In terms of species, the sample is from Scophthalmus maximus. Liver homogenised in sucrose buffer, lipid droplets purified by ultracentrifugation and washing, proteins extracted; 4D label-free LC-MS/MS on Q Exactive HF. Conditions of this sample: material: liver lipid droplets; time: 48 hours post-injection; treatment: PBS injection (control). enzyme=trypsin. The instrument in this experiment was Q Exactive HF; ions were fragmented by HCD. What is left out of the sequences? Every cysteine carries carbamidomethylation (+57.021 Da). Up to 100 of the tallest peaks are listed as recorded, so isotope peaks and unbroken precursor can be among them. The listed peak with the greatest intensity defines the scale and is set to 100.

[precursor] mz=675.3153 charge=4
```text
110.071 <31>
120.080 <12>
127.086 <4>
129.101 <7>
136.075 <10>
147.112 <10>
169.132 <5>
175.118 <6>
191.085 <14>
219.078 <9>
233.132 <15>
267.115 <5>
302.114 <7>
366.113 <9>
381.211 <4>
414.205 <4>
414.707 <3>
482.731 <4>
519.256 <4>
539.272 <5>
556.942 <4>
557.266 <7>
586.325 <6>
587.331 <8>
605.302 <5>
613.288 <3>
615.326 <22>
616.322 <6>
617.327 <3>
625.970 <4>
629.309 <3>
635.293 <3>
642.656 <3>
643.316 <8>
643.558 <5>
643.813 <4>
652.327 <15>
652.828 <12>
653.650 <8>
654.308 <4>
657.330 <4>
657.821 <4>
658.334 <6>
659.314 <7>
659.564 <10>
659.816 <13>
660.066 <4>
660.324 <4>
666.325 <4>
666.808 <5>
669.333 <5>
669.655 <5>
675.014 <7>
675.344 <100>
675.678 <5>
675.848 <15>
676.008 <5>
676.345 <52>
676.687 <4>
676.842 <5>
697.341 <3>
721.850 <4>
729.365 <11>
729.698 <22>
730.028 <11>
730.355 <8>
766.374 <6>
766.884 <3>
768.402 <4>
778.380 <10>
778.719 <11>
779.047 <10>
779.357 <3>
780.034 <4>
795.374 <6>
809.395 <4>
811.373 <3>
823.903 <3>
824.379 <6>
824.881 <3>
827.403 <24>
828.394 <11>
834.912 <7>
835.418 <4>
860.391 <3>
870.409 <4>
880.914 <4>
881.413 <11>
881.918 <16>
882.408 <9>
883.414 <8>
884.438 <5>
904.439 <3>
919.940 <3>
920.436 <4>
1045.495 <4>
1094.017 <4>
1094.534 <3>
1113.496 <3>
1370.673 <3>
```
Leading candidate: M[Oxidation]AM[Oxidation]FPYSAVHIDPEIHPDPHSFK - 0.99
Modifications: oxidation on M1 and oxidation on M3; Precursor mass error: -1.3 ppm; Matched intensity: 42%; Cleavages seen: 14 of 22; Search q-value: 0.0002
Peak assignments:
110.071	imm H
120.080	imm F
129.101	y(1)-H2O
136.075	imm Y
147.112	y(1)
191.085	a(2)
219.078	b(2)
302.114	b(3)-CH4SO
366.113	b(3)
381.211	y(3)
414.205	y(7)^2
414.707	y(7)^2+i
482.731	y(8)^2
539.272	y(9)^2
556.942	y(14)^3
615.326	y(5)
642.656	y(17)^3
643.316	y(11)-H2O^2
643.813	y(11)-H2O^2+i
652.327	y(11)^2
652.828	y(11)^2+i
659.314	precursor-CH4SO^4
659.564	precursor-CH4SO^4+i
659.816	precursor-CH4SO^4+2i
660.066	precursor-CH4SO^4+3i
729.365	y(19)^3
729.698	y(19)^3+i
730.028	y(19)^3+2i
766.374	y(13)^2
778.380	y(20)^3
778.719	y(20)^3+i
779.047	y(20)^3+2i
809.395	y(7)-H2O
827.403	y(7)
834.912	y(14)^2
835.418	y(14)^2+i
884.438	y(15)^2